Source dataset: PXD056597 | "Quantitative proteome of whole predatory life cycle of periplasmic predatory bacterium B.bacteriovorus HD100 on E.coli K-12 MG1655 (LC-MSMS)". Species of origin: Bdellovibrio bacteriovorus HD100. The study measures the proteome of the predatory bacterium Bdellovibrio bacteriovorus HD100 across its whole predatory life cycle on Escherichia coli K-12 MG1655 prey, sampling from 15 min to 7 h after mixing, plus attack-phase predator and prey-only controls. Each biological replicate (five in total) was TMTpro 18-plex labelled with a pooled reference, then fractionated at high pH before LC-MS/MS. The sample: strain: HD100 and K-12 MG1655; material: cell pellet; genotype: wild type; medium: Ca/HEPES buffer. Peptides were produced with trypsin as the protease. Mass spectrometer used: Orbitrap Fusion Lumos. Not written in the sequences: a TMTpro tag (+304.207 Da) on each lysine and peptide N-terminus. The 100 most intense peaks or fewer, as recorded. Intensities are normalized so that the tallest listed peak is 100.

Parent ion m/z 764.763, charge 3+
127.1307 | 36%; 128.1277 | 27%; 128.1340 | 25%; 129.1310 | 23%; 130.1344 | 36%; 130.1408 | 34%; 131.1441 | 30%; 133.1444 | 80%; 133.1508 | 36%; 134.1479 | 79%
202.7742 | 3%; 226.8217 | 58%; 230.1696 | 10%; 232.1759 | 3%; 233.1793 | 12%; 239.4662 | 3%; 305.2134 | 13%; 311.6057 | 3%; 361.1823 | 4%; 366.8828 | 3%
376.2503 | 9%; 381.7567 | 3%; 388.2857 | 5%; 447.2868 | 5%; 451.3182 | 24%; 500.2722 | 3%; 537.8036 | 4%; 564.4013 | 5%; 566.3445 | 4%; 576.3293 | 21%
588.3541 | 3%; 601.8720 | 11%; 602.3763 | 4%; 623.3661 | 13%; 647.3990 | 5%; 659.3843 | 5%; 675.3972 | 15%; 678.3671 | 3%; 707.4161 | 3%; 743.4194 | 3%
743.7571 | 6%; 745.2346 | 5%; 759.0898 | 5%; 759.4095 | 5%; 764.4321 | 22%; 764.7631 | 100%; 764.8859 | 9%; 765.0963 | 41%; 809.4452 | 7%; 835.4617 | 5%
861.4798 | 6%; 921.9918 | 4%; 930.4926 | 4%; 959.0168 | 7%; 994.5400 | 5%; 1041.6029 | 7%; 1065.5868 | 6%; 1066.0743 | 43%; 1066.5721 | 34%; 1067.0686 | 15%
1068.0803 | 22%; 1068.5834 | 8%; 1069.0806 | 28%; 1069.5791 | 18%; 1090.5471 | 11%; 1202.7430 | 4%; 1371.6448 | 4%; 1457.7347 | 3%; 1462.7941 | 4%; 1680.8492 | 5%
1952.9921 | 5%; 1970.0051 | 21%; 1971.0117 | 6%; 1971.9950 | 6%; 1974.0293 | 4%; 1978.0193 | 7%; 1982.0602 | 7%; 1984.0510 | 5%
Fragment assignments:
m/z 764.76: precursor+++
m/z 133.14: reporter ion
m/z 134.15: reporter ion
m/z 765.10: precursor+++ isotope
m/z 130.13: reporter ion
m/z 127.13: reporter ion
m/z 133.15: reporter ion
m/z 130.14: reporter ion
m/z 131.14: reporter ion
m/z 128.13: reporter ion
m/z 128.13: reporter ion
m/z 451.32: y(1)
m/z 129.13: reporter ion
m/z 576.33: b(3)
m/z 675.40: b(4)
m/z 305.21: intact tag
m/z 623.37: y(3)
m/z 1090.55: b(7)
m/z 601.87: y(5)++
m/z 376.25: b(1)
m/z 809.45: y(8)++
m/z 959.02: y(11)++
m/z 861.48: b(5)
m/z 759.09: precursor-NH3+++
m/z 835.46: b(9)++
m/z 659.38: y(6)++
m/z 447.29: b(2)
m/z 647.40: a(4)
m/z 1202.74: y(5)
m/z 602.38: y(5)++ isotope
m/z 566.34: y(2)
Peptide call: AAEVWNDFKGDK
Confidence in the match: 0.99
Molecular formula: C86[13C]21H165N19[15N]6O29
Bonds covered: 10 of 11
Source protein: Tetratricopeptide repeat protein (Bd3409, Q6MHX5)
Protein positions: 891-902
Species: Bdellovibrio bacteriovorus
Precursor neutral mass: 2291.267 Da